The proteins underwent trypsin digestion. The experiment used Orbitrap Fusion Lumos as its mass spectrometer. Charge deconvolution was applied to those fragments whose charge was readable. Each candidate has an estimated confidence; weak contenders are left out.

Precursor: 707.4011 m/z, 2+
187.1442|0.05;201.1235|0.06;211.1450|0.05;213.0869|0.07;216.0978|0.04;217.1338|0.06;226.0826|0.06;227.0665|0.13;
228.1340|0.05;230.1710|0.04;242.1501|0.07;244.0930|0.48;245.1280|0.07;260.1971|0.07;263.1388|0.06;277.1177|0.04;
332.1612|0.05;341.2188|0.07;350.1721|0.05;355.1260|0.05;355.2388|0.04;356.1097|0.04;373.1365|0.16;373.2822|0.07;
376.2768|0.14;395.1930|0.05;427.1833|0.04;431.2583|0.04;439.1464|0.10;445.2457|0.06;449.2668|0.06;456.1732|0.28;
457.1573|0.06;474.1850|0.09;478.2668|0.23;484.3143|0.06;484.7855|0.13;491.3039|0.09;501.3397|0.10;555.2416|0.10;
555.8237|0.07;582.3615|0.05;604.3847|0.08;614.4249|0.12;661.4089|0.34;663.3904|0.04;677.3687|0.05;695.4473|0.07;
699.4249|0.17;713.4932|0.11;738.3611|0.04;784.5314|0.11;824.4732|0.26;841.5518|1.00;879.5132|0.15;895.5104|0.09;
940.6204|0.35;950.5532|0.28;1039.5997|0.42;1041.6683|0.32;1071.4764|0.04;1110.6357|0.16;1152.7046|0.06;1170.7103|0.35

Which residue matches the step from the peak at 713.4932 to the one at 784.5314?
The separation is 71.0382, consistent with alanine (A) at residue mass 71.0371.

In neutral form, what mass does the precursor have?
It is 1412.788 Da, since (m/z − 1.00728) × 2 gives that value.

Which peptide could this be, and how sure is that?
#1 DQETVGAVIQLLK - very high, 99%

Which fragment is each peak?
internal TV = 201.1235 | a2 = 216.0978 | b2-H2O = 226.0826 | b2-NH3 = 227.0665 | internal VGA = 228.1340 | internal IQ = 242.1501 | b2 = 244.0930 | y2 = 260.1971 | internal VIQ = 341.2188 | b3-H2O = 355.1260 | b3-NH3 = 356.1097 | b3 = 373.1365 | y3 = 373.2822 | b4-H2O = 456.1732 | b4-NH3 = 457.1573 | b4 = 474.1850 | y4-NH3 = 484.3143 | y4 = 501.3397 | b5-H2O = 555.2416 | y5 = 614.4249 | y6 = 713.4932 | y7 = 784.5314 | y8 = 841.5518 | y9 = 940.6204 | y10 = 1041.6683 | y11-H2O = 1152.7046 | y11 = 1170.7103